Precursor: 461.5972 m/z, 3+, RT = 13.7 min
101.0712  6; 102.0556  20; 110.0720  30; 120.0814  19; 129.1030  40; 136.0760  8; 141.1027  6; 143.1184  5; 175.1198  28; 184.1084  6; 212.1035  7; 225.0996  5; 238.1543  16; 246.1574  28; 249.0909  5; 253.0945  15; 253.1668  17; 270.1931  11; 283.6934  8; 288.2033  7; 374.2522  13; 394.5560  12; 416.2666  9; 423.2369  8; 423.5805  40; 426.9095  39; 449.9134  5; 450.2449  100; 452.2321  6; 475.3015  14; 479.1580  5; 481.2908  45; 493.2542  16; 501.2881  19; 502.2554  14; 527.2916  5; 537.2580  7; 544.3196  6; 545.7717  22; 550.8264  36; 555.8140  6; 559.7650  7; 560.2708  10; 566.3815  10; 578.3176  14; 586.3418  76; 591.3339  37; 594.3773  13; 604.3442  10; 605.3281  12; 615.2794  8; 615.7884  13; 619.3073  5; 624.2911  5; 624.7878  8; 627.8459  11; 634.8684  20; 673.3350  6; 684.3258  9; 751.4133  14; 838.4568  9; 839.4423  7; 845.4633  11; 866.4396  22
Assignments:
| m/z | ion |
|---|---|
| 175.1198 | y1+ |
| 288.2033 | y2+ |
| 416.2666 | y3+ |
| 544.3196 | y4+ |
| 845.4633 | y7+ |
| 423.2369 | y7++ |
| 501.2881 | y8++ |
| 550.8264 | y9++ |
| 586.3418 | y10++ |
| 634.8684 | y11++ |
| 423.5805 | y11+++ |
| 212.1035 | b2+ |
| 839.4423 | b8+ |
| 527.2916 | y4-NH3+ |
| 184.1084 | a2+ |
| 101.0712 | Imm-Q |
| 120.0814 | Imm-F |
Best candidate: NPAVRPGFQQIR
Certainty: 99%
Molecular formula: C61H99N21O16 | Monoisotopic mass: 1381.7579 Da | Precursor mass error: +8.6 ppm | Share of listed intensity explained: 30% | Backbone bonds with an ion: 9 of 11 | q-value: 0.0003 | Protein: OsmC-like protein (DEACI_2887, A0A8S0WQ29) | Location: 92-103 | Taxon: Acididesulfobacillus acetoxydans | Order taken from the database: P6-F8
Apparently also in the isolation window: LRPNIEDHDFETKAR, charge 4, m/z 460.99; its peaks: y2+ 246.1574, b2+ 270.1931, y3+ 374.2522, y4+ 475.3015, b4+ 481.2908, b5+ 594.3773, y5+ 604.3442, y6+ 751.4133, y7+ 866.4396

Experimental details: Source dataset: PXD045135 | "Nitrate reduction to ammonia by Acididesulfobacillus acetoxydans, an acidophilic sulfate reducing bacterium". In terms of species, the sample is from Acididesulfobacillus acetoxydans. Experimental condition: strain: DSM 29876; material: cells; medium: anoxic basal medium with glycerol and yeast extract; time: mid-exponential phase; treatment: sulfate as electron acceptor (20 mM sulfate). Proteolysis was carried out with trypsin. Mass spectrometer: Orbitrap Exploris 480. Fragmentation method: HCD.